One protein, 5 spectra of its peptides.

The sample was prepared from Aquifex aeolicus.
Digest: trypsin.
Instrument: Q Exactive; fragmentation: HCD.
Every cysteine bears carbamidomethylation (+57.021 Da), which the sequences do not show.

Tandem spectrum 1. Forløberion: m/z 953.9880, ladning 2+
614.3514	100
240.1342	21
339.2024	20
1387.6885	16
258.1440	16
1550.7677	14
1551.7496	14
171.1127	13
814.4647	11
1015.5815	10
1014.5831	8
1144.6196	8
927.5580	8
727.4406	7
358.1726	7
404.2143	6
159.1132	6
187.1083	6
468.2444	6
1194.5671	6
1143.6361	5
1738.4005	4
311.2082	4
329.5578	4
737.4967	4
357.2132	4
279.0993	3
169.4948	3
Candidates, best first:
1) AVSVYDEESLSIPLQEK: 0.99
Fragment ions:
614.3514	100 <y_5>
240.1342	21 <b_3-H2O>
339.2024	20 <b_4-H2O>
1387.6885	16 <y_12>
258.1440	16 <b_3>
1550.7677	14 <y_13>
1551.7496	14 <n/a>
171.1127	13 <b_2>
814.4647	11 <y_7>
1015.5815	10 <y_9 iso1>
1014.5831	8 <y_9>
1144.6196	8 <n/a>
927.5580	8 <y_8>
727.4406	7 <y_6>
358.1726	7 <n/a>
404.2143	6 <y_3>
159.1132	6 <internal VS-CO>
187.1083	6 <internal VS>
468.2444	6 <internal PLQE>
1194.5671	6 <n/a>
1143.6361	5 <y_10>
1738.4005	4 <n/a>
311.2082	4 <n/a>
329.5578	4 <n/a>
737.4967	4 <n/a>
357.2132	4 <b_4>
279.0993	3 <internal YD>
169.4948	3 <n/a>

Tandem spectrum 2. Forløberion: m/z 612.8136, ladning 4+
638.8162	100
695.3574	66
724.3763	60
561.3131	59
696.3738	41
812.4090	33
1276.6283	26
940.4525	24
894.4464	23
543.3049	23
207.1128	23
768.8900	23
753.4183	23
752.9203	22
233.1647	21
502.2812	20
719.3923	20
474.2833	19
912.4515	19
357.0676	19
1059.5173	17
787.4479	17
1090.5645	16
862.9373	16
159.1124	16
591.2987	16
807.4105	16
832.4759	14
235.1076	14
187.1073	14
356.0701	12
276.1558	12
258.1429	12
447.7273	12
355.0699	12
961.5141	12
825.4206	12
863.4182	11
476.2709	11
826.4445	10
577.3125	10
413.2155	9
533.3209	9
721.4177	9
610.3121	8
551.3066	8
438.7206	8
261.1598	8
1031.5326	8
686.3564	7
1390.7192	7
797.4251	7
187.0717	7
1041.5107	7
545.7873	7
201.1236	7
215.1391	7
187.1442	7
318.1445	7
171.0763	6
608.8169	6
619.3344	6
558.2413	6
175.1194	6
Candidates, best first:
1) RLGFSYTSFLGEEEIKDTVEK: 0.99
Fragment ions:
638.8162	100 <y_11(2+)>
695.3574	66 <y_12(2+)>
724.3763	60 <b_6>
561.3131	59 <b_5>
696.3738	41 <n/a>
812.4090	33 <y_14(2+)>
1276.6283	26 <y_11>
940.4525	24 <n/a>
894.4464	23 <b_8-H2O>
543.3049	23 <b_5-H2O>
207.1128	23 <internal FS-CO>
768.8900	23 <y_13(2+)>
753.4183	23 <n/a>
752.9203	22 <n/a>
233.1647	21 <internal FL-CO>
502.2812	20 <n/a>
719.3923	20 <y_6>
474.2833	19 <b_4>
912.4515	19 <b_8>
357.0676	19 <n/a>
1059.5173	17 <b_9>
787.4479	17 <n/a>
1090.5645	16 <y_9>
862.9373	16 <y_15(2+)>
159.1124	16 <n/a>
591.2987	16 <y_5>
807.4105	16 <b_7-H2O>
832.4759	14 <y_7>
235.1076	14 <internal FS>
187.1073	14 <n/a>
356.0701	12 <n/a>
276.1558	12 <y_2>
258.1429	12 <y_2-H2O>
447.7273	12 <b_8-H2O(2+)>
355.0699	12 <n/a>
961.5141	12 <y_8>
825.4206	12 <b_7>
863.4182	11 <n/a>
476.2709	11 <y_4>
826.4445	10 <n/a>
577.3125	10 <n/a>
413.2155	9 <b_7(2+)>
533.3209	9 <a_5>
721.4177	9 <n/a>
610.3121	8 <y_10(2+)>
551.3066	8 <n/a>
438.7206	8 <n/a>
261.1598	8 <internal FL>
1031.5326	8 <a_9>
686.3564	7 <y_12-H2O(2+)>
1390.7192	7 <n/a>
797.4251	7 <a_7>
187.0717	7 <internal GE>
1041.5107	7 <b_9-H2O>
545.7873	7 <y_9(2+)>
201.1236	7 <internal TV>
215.1391	7 <n/a>
187.1442	7 <n/a>
318.1445	7 <n/a>
171.0763	6 <n/a>
608.8169	6 <n/a>
619.3344	6 <n/a>
558.2413	6 <n/a>
175.1194	6 <n/a>

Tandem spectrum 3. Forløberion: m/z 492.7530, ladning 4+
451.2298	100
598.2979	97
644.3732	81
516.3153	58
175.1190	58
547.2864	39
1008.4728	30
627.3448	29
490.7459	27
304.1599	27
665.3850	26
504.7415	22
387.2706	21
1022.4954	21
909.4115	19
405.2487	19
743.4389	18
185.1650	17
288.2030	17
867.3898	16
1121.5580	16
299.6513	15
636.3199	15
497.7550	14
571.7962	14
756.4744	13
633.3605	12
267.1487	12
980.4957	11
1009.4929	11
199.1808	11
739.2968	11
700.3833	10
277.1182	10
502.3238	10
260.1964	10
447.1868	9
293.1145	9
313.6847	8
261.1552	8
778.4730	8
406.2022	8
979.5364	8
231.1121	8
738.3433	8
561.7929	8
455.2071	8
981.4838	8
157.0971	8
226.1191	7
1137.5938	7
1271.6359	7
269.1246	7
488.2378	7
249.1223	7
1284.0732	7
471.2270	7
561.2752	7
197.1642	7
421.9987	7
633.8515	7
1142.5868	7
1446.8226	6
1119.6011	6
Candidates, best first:
1) KYIKPGYEYEVFFER: 0.99
Fragment ions:
451.2298	100 <y_3>
598.2979	97 <y_4>
644.3732	81 <n/a>
516.3153	58 <b_4-NH3>
175.1190	58 <y_1>
547.2864	39 <n/a>
1008.4728	30 <n/a>
627.3448	29 <n/a>
490.7459	27 <n/a>
304.1599	27 <y_2>
665.3850	26 <n/a>
504.7415	22 <n/a>
387.2706	21 <n/a>
1022.4954	21 <n/a>
909.4115	19 <n/a>
405.2487	19 <b_3>
743.4389	18 <n/a>
185.1650	17 <n/a>
288.2030	17 <n/a>
867.3898	16 <n/a>
1121.5580	16 <n/a>
299.6513	15 <y_4(2+)>
636.3199	15 <b_10(2+)>
497.7550	14 <n/a>
571.7962	14 <b_9(2+)>
756.4744	13 <n/a>
633.3605	12 <n/a>
267.1487	12 <n/a>
980.4957	11 <n/a>
1009.4929	11 <n/a>
199.1808	11 <n/a>
739.2968	11 <internal PGYEYE>
700.3833	10 <n/a>
277.1182	10 <n/a>
502.3238	10 <n/a>
260.1964	10 <n/a>
447.1868	9 <internal PGYE>
293.1145	9 <n/a>
313.6847	8 <n/a>
261.1552	8 <n/a>
778.4730	8 <n/a>
406.2022	8 <n/a>
979.5364	8 <b_8>
231.1121	8 <n/a>
738.3433	8 <n/a>
561.7929	8 <n/a>
455.2071	8 <n/a>
981.4838	8 <n/a>
157.0971	8 <n/a>
226.1191	7 <y_3(2+)>
1137.5938	7 <n/a>
1271.6359	7 <b_10>
269.1246	7 <n/a>
488.2378	7 <n/a>
249.1223	7 <n/a>
1284.0732	7 <n/a>
471.2270	7 <n/a>
561.2752	7 <n/a>
197.1642	7 <n/a>
421.9987	7 <n/a>
633.8515	7 <n/a>
1142.5868	7 <b_9>
1446.8226	6 <n/a>
1119.6011	6 <n/a>

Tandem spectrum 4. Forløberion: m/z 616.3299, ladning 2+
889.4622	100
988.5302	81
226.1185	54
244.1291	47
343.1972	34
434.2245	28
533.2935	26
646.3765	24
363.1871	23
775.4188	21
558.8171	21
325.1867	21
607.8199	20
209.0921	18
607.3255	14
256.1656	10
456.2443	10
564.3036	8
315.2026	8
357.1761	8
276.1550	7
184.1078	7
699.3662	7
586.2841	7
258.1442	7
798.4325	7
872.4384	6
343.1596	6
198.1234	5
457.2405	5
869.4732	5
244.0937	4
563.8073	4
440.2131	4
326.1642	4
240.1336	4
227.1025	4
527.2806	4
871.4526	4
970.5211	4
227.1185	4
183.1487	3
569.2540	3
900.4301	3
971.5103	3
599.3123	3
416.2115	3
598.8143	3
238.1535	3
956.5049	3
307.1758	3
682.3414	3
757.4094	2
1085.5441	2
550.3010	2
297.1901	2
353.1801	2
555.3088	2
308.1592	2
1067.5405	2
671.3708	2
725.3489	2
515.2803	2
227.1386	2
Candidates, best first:
1) DKVNEIVASEK: 0.99
Fragment ions:
889.4622	100 <y_8>
988.5302	81 <y_9>
226.1185	54 <b_2-H2O>
244.1291	47 <b_2>
343.1972	34 <b_3>
434.2245	28 <y_4>
533.2935	26 <y_5>
646.3765	24 <y_6>
363.1871	23 <y_3>
775.4188	21 <y_7>
558.8171	21 <y_10(2+)>
325.1867	21 <b_3-H2O>
607.8199	20 <precursor-NH3(2+)>
209.0921	18 <n/a>
607.3255	14 <precursor-H2O(2+)>
256.1656	10 <n/a>
456.2443	10 <internal VNEI>
564.3036	8 <n/a>
315.2026	8 <a_3>
357.1761	8 <internal NEI>
276.1550	7 <y_2>
184.1078	7 <n/a>
699.3662	7 <b_6>
586.2841	7 <b_5>
258.1442	7 <y_2-H2O>
798.4325	7 <b_7>
872.4384	6 <y_8-NH3>
343.1596	6 <internal VNE>
198.1234	5 <n/a>
457.2405	5 <b_4>
869.4732	5 <b_8>
244.0937	4 <internal NE>
563.8073	4 <n/a>
440.2131	4 <b_4-NH3>
326.1642	4 <n/a>
240.1336	4 <n/a>
227.1025	4 <b_2-NH3>
527.2806	4 <n/a>
871.4526	4 <y_8-H2O>
970.5211	4 <y_9-H2O>
227.1185	4 <n/a>
183.1487	3 <n/a>
569.2540	3 <b_5-NH3>
900.4301	3 <n/a>
971.5103	3 <y_9-NH3>
599.3123	3 <n/a>
416.2115	3 <y_4-H2O>
598.8143	3 <n/a>
238.1535	3 <n/a>
956.5049	3 <b_9>
307.1758	3 <n/a>
682.3414	3 <b_6-NH3>
757.4094	2 <y_7-H2O>
1085.5441	2 <b_10>
550.3010	2 <y_10-NH3(2+)>
297.1901	2 <n/a>
353.1801	2 <n/a>
555.3088	2 <n/a>
308.1592	2 <n/a>
1067.5405	2 <b_10-H2O>
671.3708	2 <a_6>
725.3489	2 <n/a>
515.2803	2 <y_5-H2O>
227.1386	2 <n/a>

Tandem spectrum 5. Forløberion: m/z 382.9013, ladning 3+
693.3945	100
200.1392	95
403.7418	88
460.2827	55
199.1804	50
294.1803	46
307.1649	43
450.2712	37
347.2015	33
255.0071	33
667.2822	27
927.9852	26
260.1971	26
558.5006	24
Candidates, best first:
1) NLLIDKGVFK: 0.99
Fragment ions:
693.3945	100 <y_6>
200.1392	95 <a_2>
403.7418	88 <y_7(2+)>
460.2827	55 <y_8(2+)>
199.1804	50 <n/a>
294.1803	46 <y_2>
307.1649	43 <n/a>
450.2712	37 <y_4>
347.2015	33 <y_6(2+)>
255.0071	33 <n/a>
667.2822	27 <n/a>
927.9852	26 <n/a>
260.1971	26 <n/a>
558.5006	24 <n/a>

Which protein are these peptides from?
Peptide maturation (pmbA, O67719).

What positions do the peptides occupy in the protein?
KYIKPGYEYEVFFER (10-24), RLGFSYTSFLGEEEIKDTVEK (57-77), AVSVYDEESLSIPLQEK (102-118), DKVNEIVASEK (258-268), NLLIDKGVFK (296-305).

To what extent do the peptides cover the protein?
The protein has 441 residues and they cover 74 of them (17%).